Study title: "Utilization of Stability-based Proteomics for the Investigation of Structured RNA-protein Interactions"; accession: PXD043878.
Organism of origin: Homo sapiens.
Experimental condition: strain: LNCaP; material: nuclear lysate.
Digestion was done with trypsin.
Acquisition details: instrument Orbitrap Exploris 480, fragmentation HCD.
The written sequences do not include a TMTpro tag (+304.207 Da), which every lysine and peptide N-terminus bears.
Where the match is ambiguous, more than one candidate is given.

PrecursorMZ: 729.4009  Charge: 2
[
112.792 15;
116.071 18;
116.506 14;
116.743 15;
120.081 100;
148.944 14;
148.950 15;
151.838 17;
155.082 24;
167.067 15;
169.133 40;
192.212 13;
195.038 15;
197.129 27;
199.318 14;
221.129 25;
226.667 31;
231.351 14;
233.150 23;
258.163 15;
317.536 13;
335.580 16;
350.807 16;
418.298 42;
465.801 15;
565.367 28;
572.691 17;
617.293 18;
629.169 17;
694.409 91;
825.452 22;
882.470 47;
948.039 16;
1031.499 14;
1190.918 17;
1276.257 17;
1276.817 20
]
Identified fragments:
233.15  y(2)
418.30  b(1)
565.37  b(2)
694.41  b(3)
825.45  b(4)
882.47  b(5)
120.08  Imm-F
Call: IFEMGPVFTL
Conf.: 99%
PTMs: only the fixed ones
Formula: C64[13C]7H109N11[15N]2O17S
Calculated monoisotopic mass: 1456.7961 Da
Mass error: -6.0 ppm
Bond coverage: 6 of 9
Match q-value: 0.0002
Protein match: Cytochrome c oxidase subunit 2 (MT-CO2, P00403)
Location: 218-227